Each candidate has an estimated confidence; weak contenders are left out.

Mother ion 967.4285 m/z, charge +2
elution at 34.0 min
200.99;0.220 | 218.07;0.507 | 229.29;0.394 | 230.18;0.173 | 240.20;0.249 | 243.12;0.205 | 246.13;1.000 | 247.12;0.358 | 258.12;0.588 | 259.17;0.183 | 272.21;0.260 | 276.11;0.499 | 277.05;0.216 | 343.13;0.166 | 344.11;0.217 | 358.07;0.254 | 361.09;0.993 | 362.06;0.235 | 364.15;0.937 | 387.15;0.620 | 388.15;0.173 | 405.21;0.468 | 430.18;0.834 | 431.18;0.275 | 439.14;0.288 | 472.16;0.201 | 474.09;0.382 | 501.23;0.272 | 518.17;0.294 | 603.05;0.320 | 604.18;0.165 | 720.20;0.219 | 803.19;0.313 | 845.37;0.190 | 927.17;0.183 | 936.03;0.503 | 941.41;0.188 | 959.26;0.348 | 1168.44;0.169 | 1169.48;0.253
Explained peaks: 276.11 y(2), 405.21 y(3), 518.17 y(4), 720.20 y(6), 845.37 y(14)²⁺, 246.13 b(2), 361.09 b(3), 474.09 b(4), 603.05 b(5), 501.23 y(4)-NH3, 343.13 b(3)-H2O, 344.11 b(3)-NH3, 218.07 a(2), 959.26 parent-NH3²⁺, 362.06 b(3) M+1, 604.18 b(5) M+1
Suggested sequence: NMDLEVNNHM[+15.9949]AMLEEK [95%]
Formula: C78H128N22O29S3; Calculated mass: 1932.8380 Da; Backbone bonds with an ion: 8 of 15; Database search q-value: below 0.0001; From protein: Translation initiation factor IF-2 (infB, P17889); Protein's organism: Bacillus subtilis; Residues the ladder does not order: N1-M2, V6-M10, A11-M12, E15-K16

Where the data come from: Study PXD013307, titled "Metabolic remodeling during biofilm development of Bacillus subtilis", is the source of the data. Source organism: Bacillus subtilis subsp. subtilis NCIB 3610 = ATCC 6051 = DSM 10. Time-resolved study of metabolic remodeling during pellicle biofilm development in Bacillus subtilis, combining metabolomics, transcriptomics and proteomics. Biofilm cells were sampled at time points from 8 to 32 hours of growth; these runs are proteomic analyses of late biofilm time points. Recorded for this sample: strain: NCIB 3610; material: pellicle biofilm cells; time: 32 h. Digestion protease: trypsin. Which fragmentation method? HCD. Low-resolution MS/MS; allow 0.5 m/z on fragment masses.